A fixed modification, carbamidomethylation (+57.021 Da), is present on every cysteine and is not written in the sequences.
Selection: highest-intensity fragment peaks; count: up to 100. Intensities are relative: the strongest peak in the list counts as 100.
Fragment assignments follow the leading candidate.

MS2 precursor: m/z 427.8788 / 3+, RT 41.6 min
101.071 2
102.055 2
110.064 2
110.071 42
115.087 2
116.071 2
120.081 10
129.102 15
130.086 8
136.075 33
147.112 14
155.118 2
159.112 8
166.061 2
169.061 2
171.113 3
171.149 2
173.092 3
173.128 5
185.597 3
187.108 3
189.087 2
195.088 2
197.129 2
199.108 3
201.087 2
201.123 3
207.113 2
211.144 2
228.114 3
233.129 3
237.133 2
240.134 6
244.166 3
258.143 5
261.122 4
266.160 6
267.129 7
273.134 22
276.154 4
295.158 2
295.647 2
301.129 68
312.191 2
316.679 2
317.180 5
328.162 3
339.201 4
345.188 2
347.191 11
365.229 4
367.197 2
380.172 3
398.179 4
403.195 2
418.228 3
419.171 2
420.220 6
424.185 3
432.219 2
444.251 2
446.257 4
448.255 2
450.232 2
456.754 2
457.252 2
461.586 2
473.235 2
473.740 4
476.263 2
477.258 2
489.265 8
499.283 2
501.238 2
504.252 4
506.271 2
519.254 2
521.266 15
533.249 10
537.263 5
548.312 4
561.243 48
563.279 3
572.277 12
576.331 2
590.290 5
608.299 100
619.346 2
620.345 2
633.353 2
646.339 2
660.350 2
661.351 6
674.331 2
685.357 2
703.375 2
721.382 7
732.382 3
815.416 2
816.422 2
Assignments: 420.220: y4; 521.266: y5 +T; 608.299: y6 +S; 721.382: y7 +I; 301.129: b2 +HY; 398.179: b3 +P; 561.243: b4 +Y; 674.331: b5 +I; 403.195: y4-NH3; 590.290: y6-H2O; 295.647: y6-H2O²⁺; 703.375: y7-H2O; 380.172: b3-H2O; 273.134: a2; 533.249: a4; 173.128: int(IS-CO); 189.087: int(ST); 201.123: int(IS); 233.129: int(YP-CO); 261.122: int(YP); 345.188: int(STR); 424.185: int(YPY); 432.219: int(STRS); 110.071: imm H; 136.075: imm Y
Assignment: HYPYISTRSSA
Probability: 0.99
Competing matches: n/a
Mods: none; Chemical formula: C57H84N16O18; Theoretical neutral mass: 1280.6149 Da; Precursor mass error: -0.3 ppm; Bonds covered: 6 of 10; Protein match: Syntaxin-binding protein 1 (STXBP1, P61764); Position in protein: 498-508; Termini: one end was not made by the enzyme; Residues whose order the peaks leave open: H1-Y2, R8-A11

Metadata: Origin (species): Homo sapiens. Sample details: material: brain; extract: sarkosyl-insoluble fraction; method: label-free LC-MS/MS, Q Exactive Plus. Digestion of the proteins employed trypsin. Fragmented by HCD.